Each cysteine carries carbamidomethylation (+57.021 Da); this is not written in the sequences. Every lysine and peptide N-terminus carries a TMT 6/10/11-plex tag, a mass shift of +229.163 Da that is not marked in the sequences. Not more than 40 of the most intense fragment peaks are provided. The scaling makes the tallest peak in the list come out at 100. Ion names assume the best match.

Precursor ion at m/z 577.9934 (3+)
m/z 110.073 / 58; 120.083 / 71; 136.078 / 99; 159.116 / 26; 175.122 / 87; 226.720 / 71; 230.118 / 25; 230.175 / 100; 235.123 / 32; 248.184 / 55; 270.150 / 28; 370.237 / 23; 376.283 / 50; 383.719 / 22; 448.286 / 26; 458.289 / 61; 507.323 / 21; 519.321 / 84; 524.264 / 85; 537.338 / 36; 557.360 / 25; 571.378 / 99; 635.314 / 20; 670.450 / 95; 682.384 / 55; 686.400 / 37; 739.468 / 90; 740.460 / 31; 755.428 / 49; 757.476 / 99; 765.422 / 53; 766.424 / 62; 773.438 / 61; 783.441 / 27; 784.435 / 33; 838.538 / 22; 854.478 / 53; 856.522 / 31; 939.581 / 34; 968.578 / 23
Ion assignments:
  175.122 y1
  524.264 y4
  765.422 y6
  448.286 b2
  519.321 b3
  682.384 b4
  783.441 b5
  854.478 b6
  635.314 y5-NH3
  110.073 immonium H
  120.083 immonium F
  136.078 immonium Y
  230.175 whole tag
Top candidate: FAAYTALLQPHDR
Conf.: confident, 99%
Intensity explained: 40%
Backbone bonds with an ion: 8 of 12
Residues whose order the peaks leave open: F1-A2, L8-Q9, P10-D12

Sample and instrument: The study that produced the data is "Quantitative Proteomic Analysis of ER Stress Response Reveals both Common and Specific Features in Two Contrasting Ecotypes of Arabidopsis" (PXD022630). The sample comes from Arabidopsis thaliana. Sample details: material: whole seedlings. Digested with trypsin. Instrument and fragmentation method: Q Exactive, HCD.